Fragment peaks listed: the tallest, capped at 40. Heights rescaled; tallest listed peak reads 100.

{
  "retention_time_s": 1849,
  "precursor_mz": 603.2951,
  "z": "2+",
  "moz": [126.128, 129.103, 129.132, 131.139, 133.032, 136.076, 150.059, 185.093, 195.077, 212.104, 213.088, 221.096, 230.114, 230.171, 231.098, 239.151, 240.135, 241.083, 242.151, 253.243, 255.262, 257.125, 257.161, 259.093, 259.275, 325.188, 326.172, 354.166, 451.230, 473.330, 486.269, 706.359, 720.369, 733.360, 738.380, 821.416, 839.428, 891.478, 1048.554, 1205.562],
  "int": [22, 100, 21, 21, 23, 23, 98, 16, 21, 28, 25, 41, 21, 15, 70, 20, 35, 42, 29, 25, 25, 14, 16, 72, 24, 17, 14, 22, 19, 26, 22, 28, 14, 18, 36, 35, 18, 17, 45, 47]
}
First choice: EEIQKQTQAM
Match probability: 90%
PTMs: none | Chemical formula: C49H84N14O19S | Monoisotopic mass: 1204.5758 Da | Mass error: -0.1 ppm | Share of listed intensity explained: 37% | Bond coverage: 4 of 9 | Protein match: GTPase IMAP family member 4 (GIMAP4, Q9NUV9) | Location: 231-240 | Protein's organism: Homo sapiens | Stretches of unproven order: I3-Q4, K5-Q8
Ions assigned: y1 150.059; y2 221.096; a2 231.098; b2-H2O 241.083; b2 259.093; b3-H2O 354.166; QKQT internal 486.269; y6 706.359; b6-H2O 738.380; b7-H2O 839.428

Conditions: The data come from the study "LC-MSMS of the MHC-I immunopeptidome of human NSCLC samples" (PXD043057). The sample comes from Homo sapiens. Conditions of this sample: material: lung tumor tissue; clinical group: non-small cell lung carcinoma; extract: MHC class I immunoprecipitation (W6/32), eluted peptides. Digestion enzyme: none used. Which instrument? orbitrap.